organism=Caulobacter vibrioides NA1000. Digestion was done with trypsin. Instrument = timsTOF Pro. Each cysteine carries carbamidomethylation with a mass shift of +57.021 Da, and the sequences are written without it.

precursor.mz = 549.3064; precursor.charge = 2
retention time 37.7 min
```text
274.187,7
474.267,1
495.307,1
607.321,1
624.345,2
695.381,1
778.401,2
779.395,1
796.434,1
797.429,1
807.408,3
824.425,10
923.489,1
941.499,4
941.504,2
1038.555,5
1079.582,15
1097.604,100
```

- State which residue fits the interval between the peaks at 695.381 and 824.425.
  For a gap of 129.044, the match is glutamate (E), with residue mass 129.043.

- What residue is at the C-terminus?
  R (arginine).

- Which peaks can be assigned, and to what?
  - 274.187: y2
- 474.267: y4
- 941.504: y8
- 495.307: b4
- 624.345: b5
- 695.381: b6
- 824.425: b7
- 923.489: b8
- 607.321: b5-NH3
- 796.434: a7
- 1097.604: prec

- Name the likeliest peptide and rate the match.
  RPQIEAEVR
How sure: secure, 99%

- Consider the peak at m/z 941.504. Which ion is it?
  That peak, m/z 941.504, is y8: the last 8 residues (PQIEAEVR), charge 1+.